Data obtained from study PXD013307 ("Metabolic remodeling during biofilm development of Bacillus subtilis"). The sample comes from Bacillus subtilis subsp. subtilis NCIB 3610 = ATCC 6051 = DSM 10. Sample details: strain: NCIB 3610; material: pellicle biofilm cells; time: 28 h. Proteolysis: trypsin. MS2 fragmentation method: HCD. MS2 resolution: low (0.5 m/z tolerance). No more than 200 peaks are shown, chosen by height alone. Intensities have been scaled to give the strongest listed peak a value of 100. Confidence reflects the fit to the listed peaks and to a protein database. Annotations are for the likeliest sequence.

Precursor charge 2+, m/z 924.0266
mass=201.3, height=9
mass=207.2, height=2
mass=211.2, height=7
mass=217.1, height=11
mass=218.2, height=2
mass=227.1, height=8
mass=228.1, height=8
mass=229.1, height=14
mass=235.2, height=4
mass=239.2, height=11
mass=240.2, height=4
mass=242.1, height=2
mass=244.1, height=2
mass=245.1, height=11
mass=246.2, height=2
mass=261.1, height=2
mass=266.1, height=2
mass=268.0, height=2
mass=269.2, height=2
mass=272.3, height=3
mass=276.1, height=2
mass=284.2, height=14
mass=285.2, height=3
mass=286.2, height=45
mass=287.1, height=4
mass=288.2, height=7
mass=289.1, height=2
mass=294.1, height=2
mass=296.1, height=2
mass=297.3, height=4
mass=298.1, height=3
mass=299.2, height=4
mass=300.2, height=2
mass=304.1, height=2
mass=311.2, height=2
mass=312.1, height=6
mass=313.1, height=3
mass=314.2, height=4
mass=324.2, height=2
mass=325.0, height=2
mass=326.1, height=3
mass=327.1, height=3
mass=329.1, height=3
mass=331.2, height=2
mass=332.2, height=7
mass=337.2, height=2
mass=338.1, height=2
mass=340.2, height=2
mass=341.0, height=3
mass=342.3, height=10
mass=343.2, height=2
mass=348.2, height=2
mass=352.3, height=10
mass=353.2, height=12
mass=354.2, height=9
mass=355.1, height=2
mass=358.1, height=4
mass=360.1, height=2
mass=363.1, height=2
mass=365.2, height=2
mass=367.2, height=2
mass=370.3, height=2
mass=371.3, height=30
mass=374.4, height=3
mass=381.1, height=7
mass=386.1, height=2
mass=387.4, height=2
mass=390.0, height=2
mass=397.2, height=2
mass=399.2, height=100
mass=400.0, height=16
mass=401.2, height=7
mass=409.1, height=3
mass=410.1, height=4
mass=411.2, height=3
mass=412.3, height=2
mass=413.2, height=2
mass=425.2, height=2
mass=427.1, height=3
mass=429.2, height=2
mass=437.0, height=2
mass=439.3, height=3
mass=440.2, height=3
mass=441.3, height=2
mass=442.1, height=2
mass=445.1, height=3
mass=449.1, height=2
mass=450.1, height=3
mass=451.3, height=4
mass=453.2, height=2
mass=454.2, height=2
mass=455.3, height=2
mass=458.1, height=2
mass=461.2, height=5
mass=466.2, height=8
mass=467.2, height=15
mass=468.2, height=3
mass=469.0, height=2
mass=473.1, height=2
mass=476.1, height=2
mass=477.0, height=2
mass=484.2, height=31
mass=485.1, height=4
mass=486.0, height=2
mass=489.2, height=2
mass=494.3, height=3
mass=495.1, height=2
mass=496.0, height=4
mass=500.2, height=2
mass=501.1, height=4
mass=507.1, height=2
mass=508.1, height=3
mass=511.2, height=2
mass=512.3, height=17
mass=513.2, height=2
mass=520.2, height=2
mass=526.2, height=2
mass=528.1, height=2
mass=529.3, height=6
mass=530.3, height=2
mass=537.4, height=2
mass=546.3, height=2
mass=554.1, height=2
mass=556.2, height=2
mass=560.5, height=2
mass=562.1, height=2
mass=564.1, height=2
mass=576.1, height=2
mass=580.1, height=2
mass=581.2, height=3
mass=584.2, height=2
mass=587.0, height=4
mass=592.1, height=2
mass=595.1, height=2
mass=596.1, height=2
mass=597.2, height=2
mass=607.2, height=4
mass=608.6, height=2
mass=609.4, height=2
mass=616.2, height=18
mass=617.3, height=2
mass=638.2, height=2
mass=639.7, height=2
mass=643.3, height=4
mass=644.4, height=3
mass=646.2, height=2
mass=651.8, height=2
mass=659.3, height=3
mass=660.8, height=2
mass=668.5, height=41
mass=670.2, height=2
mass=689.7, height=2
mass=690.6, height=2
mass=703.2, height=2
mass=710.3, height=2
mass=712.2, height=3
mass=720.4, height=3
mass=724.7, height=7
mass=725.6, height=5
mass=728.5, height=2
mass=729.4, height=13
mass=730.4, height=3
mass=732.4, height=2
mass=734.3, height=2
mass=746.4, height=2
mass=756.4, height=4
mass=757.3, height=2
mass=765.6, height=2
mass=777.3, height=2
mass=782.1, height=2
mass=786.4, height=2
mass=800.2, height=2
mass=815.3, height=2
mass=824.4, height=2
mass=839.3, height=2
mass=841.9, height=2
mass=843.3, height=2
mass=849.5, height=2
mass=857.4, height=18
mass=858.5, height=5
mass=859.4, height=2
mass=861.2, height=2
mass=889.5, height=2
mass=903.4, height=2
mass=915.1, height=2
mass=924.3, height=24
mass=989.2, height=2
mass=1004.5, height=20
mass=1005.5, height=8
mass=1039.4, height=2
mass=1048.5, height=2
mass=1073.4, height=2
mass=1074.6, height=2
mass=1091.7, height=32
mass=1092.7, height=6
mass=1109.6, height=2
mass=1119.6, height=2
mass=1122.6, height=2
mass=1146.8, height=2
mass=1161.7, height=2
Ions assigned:
399.2  b_4
668.5  y_11++
1091.7  y_9
484.2  a_5
371.3  a_4
1004.5  y_8
616.2  y_5
857.4  y_7
512.3  b_5
400.0  b_4 M+1
284.2  b_3
729.4  y_6
1005.5  y_8 M+1
381.1  b_4-H2O
288.2  y_2
1092.7  y_9 M+1
529.3  y_4
858.5  y_7 M+1
756.4  b_7
730.4  y_6 M+1
511.2  y_4-H2O
609.4  b_6
1074.6  y_9-NH3
266.1  b_3-H2O
757.3  b_7 M+1
617.3  y_5 M+1
530.3  y_4 M+1
513.2  b_5 M+1
Sequence: IGLDLPFSFQLSQLLR [near certain]
PTMs: none
Formula: C87H139N21O23
Precursor mass error: +1.8 ppm
Matched intensity: 41%
From protein: Energy-coupling factor transporter ATP-binding protein EcfA1 (ecfA, P40735)
Taxon: Bacillus subtilis
Neutral mass: 1846.039 Da
Residues whose order the peaks leave open: I1-L3, Q13-L14, L15-R16